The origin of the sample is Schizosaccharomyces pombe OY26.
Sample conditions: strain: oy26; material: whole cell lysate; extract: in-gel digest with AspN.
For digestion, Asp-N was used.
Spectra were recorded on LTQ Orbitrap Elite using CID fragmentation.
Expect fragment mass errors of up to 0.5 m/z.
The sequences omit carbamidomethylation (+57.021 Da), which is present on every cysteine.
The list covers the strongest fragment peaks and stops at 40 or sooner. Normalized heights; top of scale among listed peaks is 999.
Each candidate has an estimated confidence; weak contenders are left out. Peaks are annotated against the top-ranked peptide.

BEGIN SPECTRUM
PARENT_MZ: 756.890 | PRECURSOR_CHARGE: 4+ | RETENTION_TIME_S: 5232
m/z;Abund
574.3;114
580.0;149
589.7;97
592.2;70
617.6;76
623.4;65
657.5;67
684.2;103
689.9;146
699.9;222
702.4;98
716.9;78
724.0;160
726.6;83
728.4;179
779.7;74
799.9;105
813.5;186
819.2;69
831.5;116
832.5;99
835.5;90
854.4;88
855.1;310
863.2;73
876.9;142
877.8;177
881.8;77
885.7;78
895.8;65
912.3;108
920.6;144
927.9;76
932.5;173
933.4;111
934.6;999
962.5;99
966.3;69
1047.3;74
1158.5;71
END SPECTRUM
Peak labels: 580.0 y10++, 702.4 y6, 724.0 b12-H2O++, 831.5 y7, 876.9 b14++, 932.5 y8, 933.4 y8 isotope, 934.6 b7, 1158.5 y10
Call: DVFIRRFVLCASCQNPETELSINKK 90%
PTMs: only the fixed ones; Formula: C131H214N38O40S2; Intensity explained: 38%; Protein match: Probable eukaryotic translation initiation factor 5 (tif5, Q09689)